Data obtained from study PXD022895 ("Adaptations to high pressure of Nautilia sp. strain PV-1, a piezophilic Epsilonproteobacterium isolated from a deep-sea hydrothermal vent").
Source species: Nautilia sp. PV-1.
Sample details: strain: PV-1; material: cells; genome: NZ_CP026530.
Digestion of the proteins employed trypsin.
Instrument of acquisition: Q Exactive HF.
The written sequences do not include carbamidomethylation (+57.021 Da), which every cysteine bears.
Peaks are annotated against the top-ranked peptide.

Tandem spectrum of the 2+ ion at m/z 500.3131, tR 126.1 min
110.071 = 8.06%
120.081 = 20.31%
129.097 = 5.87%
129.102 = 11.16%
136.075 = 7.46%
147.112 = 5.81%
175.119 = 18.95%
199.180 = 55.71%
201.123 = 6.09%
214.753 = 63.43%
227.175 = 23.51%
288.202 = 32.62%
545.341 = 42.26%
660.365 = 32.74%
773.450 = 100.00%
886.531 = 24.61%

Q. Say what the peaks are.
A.
m/z 175.119: y1 +R
m/z 288.202: y2 +I
m/z 545.341: y5 +SLG
m/z 660.365: y6 +D
m/z 773.450: y7 +L
m/z 886.531: y8 +L
m/z 227.175: b2 +IL
m/z 199.180: a2
m/z 201.123: internal SL

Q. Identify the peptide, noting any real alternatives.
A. ILLDSLGIR
Chance of being right: 0.99

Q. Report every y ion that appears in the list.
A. y1, y2, y5, y6, y7 and y8.

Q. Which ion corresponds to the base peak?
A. The peak at m/z 773.450 is the ion y7, which here means the last 7 residues (LDSLGIR), charge 1+.

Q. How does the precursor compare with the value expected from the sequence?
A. Compared with the calculated m/z (500.3135), the error amounts to -0.8 ppm.